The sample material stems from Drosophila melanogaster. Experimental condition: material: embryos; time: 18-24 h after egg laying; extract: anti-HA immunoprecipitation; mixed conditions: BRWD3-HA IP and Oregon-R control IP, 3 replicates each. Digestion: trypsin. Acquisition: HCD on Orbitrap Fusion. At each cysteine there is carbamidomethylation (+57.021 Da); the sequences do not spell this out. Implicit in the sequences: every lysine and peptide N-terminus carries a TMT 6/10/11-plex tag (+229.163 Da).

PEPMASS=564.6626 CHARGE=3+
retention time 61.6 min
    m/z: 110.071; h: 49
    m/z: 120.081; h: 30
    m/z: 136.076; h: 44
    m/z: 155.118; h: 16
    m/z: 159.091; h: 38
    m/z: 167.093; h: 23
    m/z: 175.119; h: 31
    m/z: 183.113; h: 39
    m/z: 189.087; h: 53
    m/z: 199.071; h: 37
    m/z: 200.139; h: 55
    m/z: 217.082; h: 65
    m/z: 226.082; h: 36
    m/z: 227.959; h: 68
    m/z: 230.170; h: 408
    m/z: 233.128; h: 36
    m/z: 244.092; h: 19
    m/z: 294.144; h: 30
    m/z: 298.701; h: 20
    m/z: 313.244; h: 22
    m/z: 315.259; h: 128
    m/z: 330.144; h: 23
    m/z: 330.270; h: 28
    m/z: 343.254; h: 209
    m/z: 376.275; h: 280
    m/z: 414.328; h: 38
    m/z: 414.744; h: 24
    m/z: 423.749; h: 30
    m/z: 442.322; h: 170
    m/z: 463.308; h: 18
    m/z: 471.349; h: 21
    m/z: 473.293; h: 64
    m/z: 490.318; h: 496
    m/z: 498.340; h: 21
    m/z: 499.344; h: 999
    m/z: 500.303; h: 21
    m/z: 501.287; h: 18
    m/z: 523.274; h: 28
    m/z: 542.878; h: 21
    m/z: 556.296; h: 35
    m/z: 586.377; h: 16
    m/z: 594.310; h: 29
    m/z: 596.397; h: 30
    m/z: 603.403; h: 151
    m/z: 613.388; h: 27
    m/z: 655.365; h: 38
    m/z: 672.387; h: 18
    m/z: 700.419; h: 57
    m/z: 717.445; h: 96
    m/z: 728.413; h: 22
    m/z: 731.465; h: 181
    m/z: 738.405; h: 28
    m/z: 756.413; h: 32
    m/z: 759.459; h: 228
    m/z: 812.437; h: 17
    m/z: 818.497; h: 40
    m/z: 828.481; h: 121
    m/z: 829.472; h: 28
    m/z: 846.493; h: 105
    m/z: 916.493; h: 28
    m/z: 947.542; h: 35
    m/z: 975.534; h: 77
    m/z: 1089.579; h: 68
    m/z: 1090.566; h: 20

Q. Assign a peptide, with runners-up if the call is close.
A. IVGPYSENLNK, 99%

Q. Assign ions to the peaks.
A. y1 376.28; y2 490.32; y3 603.40; y4 717.45; y5^2 423.75; b1 343.25; b2 442.32; b3 499.34; b4 596.40; b5 759.46; b6 846.49; b7 975.53; b8 1089.58; y2-NH3 473.29; y3-NH3 586.38; y4-NH3 700.42; y5-H2O^2 414.74; y6-NH3 916.49; b6-H2O 828.48; a1 315.26; a2 414.33; a3 471.35; a5 731.47; a6 818.50; a7 947.54; internal SE-CO 189.09; internal SE-H2O 199.07; internal SE 217.08; internal EN-H2O 226.08; internal EN 244.09; imm Y 136.08; cleaved tag 230.17

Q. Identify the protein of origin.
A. Drosophila dodeca-satellite protein 1 (Dp1, Q9U982), residues 255 to 265.

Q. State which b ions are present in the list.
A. b1, b2, b3, b4, b5, b6, b7 and b8.

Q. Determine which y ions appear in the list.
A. y1, y2, y3, y4 and y5.

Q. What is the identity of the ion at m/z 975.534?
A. That's b7 at m/z 975.534, in other words the first 7 residues (IVGPYSE), charge 1+.